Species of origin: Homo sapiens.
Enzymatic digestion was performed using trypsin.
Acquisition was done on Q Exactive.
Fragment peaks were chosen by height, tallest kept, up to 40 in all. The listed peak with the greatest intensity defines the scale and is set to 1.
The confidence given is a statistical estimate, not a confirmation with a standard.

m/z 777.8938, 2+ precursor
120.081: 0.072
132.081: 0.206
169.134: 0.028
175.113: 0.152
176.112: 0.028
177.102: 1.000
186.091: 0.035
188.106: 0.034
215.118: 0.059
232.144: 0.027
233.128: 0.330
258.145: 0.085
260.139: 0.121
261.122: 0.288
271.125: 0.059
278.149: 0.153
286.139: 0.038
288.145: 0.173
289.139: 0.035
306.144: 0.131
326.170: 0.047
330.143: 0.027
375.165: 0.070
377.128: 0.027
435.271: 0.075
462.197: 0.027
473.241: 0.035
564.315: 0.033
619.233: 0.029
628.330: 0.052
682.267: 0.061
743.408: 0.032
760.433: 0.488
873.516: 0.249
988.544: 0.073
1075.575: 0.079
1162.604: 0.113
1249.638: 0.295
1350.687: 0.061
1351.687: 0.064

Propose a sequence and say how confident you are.
(+57.02)-FTSSSDIPVEFIR - very likely

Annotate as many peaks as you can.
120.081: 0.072 imm(F)
132.081: 0.206 ?
169.134: 0.028 ?
175.113: 0.152 ?
176.112: 0.028 ?
177.102: 1.000 a1
186.091: 0.035 ?
188.106: 0.034 ?
215.118: 0.059 ?
232.144: 0.027 ?
233.128: 0.330 ?
258.145: 0.085 ?
260.139: 0.121 ?
261.122: 0.288 ?
271.125: 0.059 ?
278.149: 0.153 a2
286.139: 0.038 ?
288.145: 0.173 ?
289.139: 0.035 ?
306.144: 0.131 b2
326.170: 0.047 internal-DIP
330.143: 0.027 ?
375.165: 0.070 b3-H2O
377.128: 0.027 internal-SSSD
435.271: 0.075 y3
462.197: 0.027 b4-H2O
473.241: 0.035 internal-PVEF
564.315: 0.033 y4
619.233: 0.029 ?
628.330: 0.052 ?
682.267: 0.061 b6
743.408: 0.032 y6-NH3
760.433: 0.488 y6
873.516: 0.249 y7
988.544: 0.073 y8
1075.575: 0.079 y9
1162.604: 0.113 y10
1249.638: 0.295 y11
1350.687: 0.061 y12
1351.687: 0.064 y12 isotope

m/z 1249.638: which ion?
The peak at m/z 1249.638 belongs to y11, i.e. the last 11 residues (SSSDIPVEFIR), charge 1+.

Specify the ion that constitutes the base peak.
Ion a1 is the peak at m/z 177.102: the first residue (F), charge 1+, minus CO.